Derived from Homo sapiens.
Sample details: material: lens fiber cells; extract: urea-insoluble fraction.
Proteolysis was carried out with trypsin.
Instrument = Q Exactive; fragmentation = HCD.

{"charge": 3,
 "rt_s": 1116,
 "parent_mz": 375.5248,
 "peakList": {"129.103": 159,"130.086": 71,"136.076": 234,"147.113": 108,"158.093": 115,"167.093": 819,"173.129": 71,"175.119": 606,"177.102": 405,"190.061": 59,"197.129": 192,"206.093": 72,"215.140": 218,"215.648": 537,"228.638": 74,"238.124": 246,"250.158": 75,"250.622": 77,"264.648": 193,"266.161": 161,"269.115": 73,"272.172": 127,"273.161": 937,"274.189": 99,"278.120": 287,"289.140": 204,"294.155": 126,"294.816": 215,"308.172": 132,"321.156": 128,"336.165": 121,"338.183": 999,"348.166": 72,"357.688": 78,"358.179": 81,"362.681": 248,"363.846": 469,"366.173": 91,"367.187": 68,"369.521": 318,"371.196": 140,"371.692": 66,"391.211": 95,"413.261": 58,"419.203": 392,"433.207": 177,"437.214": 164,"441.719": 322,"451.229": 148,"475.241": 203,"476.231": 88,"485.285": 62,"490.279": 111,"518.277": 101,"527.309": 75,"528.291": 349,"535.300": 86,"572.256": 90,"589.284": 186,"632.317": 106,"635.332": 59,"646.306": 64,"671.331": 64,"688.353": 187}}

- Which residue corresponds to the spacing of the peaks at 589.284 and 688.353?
  Subtraction gives 99.069, which matches the residue mass of valine (V) (99.068).

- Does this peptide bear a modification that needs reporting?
  Yes, the peptide carries carbamidomethylation on H3.

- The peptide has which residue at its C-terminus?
  It is arginine (R).

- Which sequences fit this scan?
  - ELH(cam)VNHYR | fairly high, 85%

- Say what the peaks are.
  136.076 (imm. Y); 158.093 (y1-NH3); 175.119 (y1); 215.140 (a2); 238.124 (y3++); 294.816 (y6+++); 321.156 (y2-NH3); 336.165 (y5-NH3++); 338.183 (y2); 369.521 (precursor-H2O+++); 419.203 (b3-H2O); 433.207 (y6-NH3++); 437.214 (b3); 441.719 (y6++); 475.241 (y3); 518.277 (b4-H2O); 572.256 (y4-NH3); 589.284 (y4); 632.317 (b5-H2O); 671.331 (y5-NH3); 688.353 (y5)